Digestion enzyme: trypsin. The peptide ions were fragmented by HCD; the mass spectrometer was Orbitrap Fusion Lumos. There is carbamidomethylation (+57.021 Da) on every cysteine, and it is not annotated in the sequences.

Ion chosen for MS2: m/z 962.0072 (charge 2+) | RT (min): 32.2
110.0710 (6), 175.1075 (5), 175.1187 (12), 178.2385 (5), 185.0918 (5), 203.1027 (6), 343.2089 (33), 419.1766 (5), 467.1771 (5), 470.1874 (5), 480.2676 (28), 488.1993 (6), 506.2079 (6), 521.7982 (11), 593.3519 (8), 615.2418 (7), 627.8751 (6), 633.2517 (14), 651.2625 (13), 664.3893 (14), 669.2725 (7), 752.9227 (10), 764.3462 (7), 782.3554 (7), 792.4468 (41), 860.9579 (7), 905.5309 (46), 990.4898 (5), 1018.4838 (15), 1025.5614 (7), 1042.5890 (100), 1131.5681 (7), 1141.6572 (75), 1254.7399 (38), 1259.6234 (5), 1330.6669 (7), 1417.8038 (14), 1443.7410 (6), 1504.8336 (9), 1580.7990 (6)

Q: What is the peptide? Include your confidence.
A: TTTDSYIVHLQAIHPAR (confident)

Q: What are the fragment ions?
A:
1042.5890	y9
1141.6572	y10
905.5309	y8
792.4468	y7
1254.7399	y11
343.2089	y3
480.2676	y4
1018.4838	b9
1417.8038	y12
664.3893	y6
651.2625	b6-H2O
175.1187	y1
521.7982	y9++
752.9227	y13++
1504.8336	y13
593.3519	y5
669.2725	b6
782.3554	b7
1330.6669	b12
1025.5614	y9-NH3
1131.5681	b10
860.9579	y15++
764.3462	b7-H2O
110.0710	imm. H
203.1027	b2
506.2079	b5
1580.7990	b14
1443.7410	b13
488.1993	b5-H2O
627.8751	y11++
1259.6234	b11
419.1766	b4
185.0918	b2-H2O
990.4898	a9
175.1075	a2
467.1771	internal TDSY

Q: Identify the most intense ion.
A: Ion y9 is the peak at m/z 1042.5890: the last 9 residues (HLQAIHPAR), charge 1+.